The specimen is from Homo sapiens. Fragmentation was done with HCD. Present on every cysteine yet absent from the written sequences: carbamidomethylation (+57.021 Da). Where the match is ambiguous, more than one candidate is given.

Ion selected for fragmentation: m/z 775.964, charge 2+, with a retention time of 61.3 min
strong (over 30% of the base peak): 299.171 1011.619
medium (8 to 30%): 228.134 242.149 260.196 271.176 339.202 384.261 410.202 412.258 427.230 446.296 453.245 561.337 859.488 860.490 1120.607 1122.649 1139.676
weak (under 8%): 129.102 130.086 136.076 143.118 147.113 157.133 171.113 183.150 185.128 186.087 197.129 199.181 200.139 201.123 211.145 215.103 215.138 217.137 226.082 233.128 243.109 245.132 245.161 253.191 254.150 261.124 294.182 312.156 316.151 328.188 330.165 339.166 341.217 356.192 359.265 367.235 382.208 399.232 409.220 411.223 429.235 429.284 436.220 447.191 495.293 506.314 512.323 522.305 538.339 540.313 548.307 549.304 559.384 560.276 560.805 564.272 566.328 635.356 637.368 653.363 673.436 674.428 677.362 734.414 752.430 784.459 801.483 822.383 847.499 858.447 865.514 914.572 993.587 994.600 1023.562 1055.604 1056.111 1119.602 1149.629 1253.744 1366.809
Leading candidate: IAGGIQPLQNLSVLK
How sure: firm
Mods: none
Elemental formula: C70H123N19O20
Explained intensity: 63%
Precursor neutral mass: 1549.913 Da
Residues the ladder does not order: I1-A2, Q9-N10
Peak assignments: 147.113 is y1 | 260.196 is y2 | 359.265 is y3 | 446.296 is y4 | 559.384 is y5 | 801.483 is y7 | 914.572 is y8 | 1011.619 is y9 | 506.314 is y9^2 | 1139.676 is y10 | 1366.809 is y13 | 185.128 is b2 | 242.149 is b3 | 299.171 is b4 | 412.258 is b5 | 540.313 is b6 | 637.368 is b7 | 129.102 is y1-H2O | 130.086 is y1-NH3 | 784.459 is y7-NH3 | 994.600 is y9-NH3 | 1122.649 is y10-NH3 | 561.337 is y10-H2O^2 | 522.305 is b6-H2O | 157.133 is a2 | 271.176 is a4 | 384.261 is a5 | 143.118 is internal GI-CO | 171.113 is internal GI | 183.150 is internal PL-CO | 186.087 is internal AGG | 200.139 is internal NL-CO | 201.123 is internal LS | 211.145 is internal PL | 228.134 is internal NL | 243.109 is internal QN | 339.202 is internal IQP | 356.192 is internal LQN | 453.245 is internal PLQN | 566.328 is internal PLQNL | 653.363 is internal PLQNLS